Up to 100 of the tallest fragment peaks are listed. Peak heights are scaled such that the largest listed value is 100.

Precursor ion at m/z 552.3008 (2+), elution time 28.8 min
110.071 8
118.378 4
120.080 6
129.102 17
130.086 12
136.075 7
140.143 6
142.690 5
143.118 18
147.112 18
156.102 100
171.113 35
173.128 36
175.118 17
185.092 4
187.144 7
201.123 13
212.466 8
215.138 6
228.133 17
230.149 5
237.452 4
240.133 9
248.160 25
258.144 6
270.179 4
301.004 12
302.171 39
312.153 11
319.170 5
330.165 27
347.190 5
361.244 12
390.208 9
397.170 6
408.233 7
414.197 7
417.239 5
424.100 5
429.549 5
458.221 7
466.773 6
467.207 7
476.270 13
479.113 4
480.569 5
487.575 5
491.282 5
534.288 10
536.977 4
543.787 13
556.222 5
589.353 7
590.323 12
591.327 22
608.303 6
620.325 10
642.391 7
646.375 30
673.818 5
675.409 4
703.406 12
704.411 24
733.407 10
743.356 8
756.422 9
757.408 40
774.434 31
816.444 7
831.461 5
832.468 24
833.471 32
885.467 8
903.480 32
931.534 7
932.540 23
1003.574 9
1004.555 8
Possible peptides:
1. K(lac)EQGLDITK	0.90
Modifications: lactylation on K1 | Molecular formula: C47H82N12O18 | Theoretical neutral mass: 1102.5870 Da | Intensity explained: 39%
Marked peaks:
ion	m/z
y7-NH3	757.408
a2	302.171
a1	173.128
y8	903.480
y7	774.434
y6	646.375
b2	330.165
y2	248.160
y1	147.112
y1-H2O	129.102
p-NH3++	543.787
y4	476.270
y3	361.244
y1-NH3	130.086
b2-H2O	312.153
y7-H2O	756.422
b6	743.356
y8-H2O	885.467
b3	458.221
internal-QGLD	414.197
y5	589.353
y2-H2O	230.149

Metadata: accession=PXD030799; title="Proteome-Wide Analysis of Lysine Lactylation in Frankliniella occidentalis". Biological source: Frankliniella sp. BIOUG14947-G11. Recorded for this sample: material: whole insect; extract: anti-lactyllysine immunoaffinity enrichment. The proteins had been digested by trypsin. The mass spectrometer used was Q Exactive HF, with HCD as the fragmentation method.